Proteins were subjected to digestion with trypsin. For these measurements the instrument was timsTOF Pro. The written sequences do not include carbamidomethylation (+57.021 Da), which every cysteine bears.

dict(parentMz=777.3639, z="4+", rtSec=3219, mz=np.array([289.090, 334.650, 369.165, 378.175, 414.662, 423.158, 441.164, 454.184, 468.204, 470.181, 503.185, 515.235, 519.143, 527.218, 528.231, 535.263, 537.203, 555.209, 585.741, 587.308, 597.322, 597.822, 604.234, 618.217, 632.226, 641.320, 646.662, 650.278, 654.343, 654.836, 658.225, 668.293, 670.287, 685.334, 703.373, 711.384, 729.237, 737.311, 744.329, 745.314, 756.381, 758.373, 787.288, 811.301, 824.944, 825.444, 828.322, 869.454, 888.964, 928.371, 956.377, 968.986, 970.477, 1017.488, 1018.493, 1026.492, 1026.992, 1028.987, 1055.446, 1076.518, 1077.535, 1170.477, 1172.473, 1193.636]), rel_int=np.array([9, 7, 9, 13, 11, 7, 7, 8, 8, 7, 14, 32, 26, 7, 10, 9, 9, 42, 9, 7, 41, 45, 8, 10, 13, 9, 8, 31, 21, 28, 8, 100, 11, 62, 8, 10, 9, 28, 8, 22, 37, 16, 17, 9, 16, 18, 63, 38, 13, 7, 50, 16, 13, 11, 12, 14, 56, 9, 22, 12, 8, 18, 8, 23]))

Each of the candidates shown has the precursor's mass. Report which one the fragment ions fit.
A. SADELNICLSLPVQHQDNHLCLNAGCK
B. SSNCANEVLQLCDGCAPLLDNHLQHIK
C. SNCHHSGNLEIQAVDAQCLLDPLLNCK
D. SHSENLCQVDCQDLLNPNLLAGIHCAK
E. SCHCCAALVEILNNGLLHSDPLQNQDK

D, peptide SHSENLCQVDCQDLLNPNLLAGIHCAK. Matched b and y ions: 0 for A, 0 for B, 0 for C, 23 for D and 0 for E.

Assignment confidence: 99%
Marked peaks:
b(6)++ 334.650
y(3)+ 378.175
b(7)++ 414.662
b(4)-H2O+ 423.158
b(4)+ 441.164
b(8)-NH3++ 470.181
CQVD internal 503.185
y(4)+ 515.235
DCQD internal 519.143
a(5)+ 527.218
b(9)++ 528.231
b(5)-H2O+ 537.203
b(5)+ 555.209
b(10)++ 585.741
y(11)++ 597.322
y(11)++ iso1 597.822
b(6)-H2O+ 650.278
y(12)++ 654.343
b(6)+ 668.293
y(6)+ 685.334
y(7)+ 756.381
b(13)++ 787.288
b(7)-NH3+ 811.301
y(15)++ 824.944
y(15)++ iso1 825.444
b(7)+ 828.322
y(8)+ 869.454
y(16)++ 888.964
b(8)+ 956.377
y(17)++ 968.986
y(18)-H2O++ 1017.488
y(18)++ 1026.492
b(9)+ 1055.446
b(10)+ 1170.477
y(11)+ 1193.636